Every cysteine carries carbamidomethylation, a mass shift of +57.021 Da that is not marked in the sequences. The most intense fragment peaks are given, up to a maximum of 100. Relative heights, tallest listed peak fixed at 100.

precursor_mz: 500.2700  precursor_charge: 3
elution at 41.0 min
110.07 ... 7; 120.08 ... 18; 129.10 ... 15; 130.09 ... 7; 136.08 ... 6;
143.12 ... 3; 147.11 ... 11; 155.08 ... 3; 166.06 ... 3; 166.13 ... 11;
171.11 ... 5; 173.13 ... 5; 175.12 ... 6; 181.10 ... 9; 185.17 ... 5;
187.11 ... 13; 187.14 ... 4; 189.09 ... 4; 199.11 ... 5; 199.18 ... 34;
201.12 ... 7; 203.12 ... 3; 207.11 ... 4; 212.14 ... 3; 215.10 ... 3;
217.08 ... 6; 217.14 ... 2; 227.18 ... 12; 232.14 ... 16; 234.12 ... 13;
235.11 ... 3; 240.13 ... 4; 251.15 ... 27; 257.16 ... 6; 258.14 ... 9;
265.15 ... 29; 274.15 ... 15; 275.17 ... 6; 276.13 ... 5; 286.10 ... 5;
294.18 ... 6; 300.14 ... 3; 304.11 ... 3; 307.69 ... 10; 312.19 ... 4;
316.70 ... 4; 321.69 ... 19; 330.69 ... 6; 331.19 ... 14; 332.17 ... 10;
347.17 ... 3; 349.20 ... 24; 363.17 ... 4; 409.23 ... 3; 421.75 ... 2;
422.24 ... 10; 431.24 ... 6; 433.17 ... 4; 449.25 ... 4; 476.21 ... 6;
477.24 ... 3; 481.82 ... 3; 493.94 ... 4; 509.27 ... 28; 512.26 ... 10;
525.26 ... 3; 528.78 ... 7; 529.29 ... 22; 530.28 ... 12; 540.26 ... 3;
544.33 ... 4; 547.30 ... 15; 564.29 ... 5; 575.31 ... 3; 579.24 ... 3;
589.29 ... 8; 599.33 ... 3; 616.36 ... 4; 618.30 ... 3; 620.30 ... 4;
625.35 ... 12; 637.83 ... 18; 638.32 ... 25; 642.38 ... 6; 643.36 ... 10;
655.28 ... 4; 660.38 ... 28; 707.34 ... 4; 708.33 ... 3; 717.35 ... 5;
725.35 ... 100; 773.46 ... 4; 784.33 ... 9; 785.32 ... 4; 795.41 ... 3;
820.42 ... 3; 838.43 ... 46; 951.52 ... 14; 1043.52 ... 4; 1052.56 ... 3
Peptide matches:
  (+42.01)-GIHPTIISESFQK (secure, 99%)
Elemental formula: C68H107N17O21
Calculated mass: 1497.7827 Da
Protein: T-complex protein 1 subunit delta (CCT4, P50991)
Residues: 127-139
Measured neutral mass: 1497.788 Da
Peak annotations:
110.07 imm H
120.08 imm F
129.10 y1-H2O
130.09 y1-NH3
147.11 y1
257.16 y2-H2O
258.14 y2-NH3
275.17 y2
286.10 SES-H2O internal
294.18 PTI-H2O internal
304.11 SES internal
312.19 PTI internal
331.19 b6^2
332.17 b3-H2O
363.17 SFQ internal
422.24 y3
431.24 b8^2
449.25 IHPT internal
509.27 y4
530.28 b10-H2O^2
575.31 y10^2
620.30 y5-H2O
638.32 y5
643.36 b6-H2O
707.34 y6-H2O
708.33 y6-NH3
725.35 y6
820.42 y7-H2O
838.43 y7
951.52 y8
1052.56 y9

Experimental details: Sample from Homo sapiens. For digestion, trypsin was used. The technique used to fragment the peptides was HCD.